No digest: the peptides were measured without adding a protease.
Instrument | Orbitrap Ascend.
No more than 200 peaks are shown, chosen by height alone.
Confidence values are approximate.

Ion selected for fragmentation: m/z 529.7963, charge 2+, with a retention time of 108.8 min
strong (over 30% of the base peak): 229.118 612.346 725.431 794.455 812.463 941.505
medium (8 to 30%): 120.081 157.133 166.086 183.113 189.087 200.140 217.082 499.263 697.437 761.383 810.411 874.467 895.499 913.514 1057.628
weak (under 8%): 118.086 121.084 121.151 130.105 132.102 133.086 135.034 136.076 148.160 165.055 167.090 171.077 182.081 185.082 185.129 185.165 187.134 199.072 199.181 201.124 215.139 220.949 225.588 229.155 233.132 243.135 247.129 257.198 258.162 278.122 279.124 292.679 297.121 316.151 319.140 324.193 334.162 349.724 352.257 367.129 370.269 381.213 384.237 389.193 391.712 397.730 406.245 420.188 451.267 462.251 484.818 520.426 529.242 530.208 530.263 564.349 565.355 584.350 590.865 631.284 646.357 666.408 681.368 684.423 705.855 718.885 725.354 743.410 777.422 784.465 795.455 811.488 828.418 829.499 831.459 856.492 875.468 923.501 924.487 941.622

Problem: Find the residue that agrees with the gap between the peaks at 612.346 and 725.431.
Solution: A residue mass of 113.084, that of leucine or isoleucine (L/I), matches the observed gap of 113.085.

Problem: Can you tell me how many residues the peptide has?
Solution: 9 residues.

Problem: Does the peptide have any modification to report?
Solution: No, none to report.

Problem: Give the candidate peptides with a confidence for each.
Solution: NLRDLLSEV
Certainty: confident, 99%

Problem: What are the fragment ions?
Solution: 941.505 b8; 725.431 b6; 812.463 b7; 229.118 y2-18; 794.455 b7-18; 612.346 b5; 697.437 a6; 217.082 internal-SE; 913.514 a8; 183.113 internal-LS-18; 189.087 internal-SE-28; 499.263 b4; 200.140 a2; 118.086 y1; 784.465 a7; 199.072 internal-SE-18; 831.459 y7; 201.124 internal-LS; 334.162 y3; 316.151 y3-18; 923.501 b8-18; 462.251 b8-18^2; 584.350 a5; 924.487 b8-17; 247.129 y2; 397.730 b7-18^2; 384.237 b3; 795.455 b7-18 isotope